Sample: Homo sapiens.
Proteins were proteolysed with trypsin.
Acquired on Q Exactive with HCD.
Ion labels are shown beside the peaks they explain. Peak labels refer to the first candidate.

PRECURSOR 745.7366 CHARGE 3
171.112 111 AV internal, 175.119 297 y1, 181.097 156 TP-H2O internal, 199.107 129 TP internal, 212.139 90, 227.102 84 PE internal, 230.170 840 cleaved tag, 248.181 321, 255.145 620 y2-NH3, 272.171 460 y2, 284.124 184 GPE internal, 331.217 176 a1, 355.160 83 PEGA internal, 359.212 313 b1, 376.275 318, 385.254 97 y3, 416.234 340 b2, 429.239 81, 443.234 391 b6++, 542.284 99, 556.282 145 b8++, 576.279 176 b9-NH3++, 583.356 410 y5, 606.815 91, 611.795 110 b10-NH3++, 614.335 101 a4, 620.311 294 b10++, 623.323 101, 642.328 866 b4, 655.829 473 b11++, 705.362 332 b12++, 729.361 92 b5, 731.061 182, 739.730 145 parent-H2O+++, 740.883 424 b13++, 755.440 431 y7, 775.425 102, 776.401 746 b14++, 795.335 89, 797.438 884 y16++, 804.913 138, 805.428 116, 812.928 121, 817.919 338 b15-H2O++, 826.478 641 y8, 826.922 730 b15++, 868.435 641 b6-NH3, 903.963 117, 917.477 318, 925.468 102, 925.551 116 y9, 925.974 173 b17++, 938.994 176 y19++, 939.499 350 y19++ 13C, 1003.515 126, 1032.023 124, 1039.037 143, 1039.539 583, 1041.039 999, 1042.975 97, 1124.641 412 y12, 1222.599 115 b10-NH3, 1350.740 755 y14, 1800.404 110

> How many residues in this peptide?
The peptide has 20 residues.

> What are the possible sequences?
(tmt)-EGPESRPEGAAVAATPTLPR
Confidence in the match: almost certain

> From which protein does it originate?
Krueppel-like factor 13 (KLF13, Q9Y2Y9), residues 29 to 48.

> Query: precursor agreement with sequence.
Expected m/z 745.7359; deviation +1.0 ppm.

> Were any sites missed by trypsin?
None present.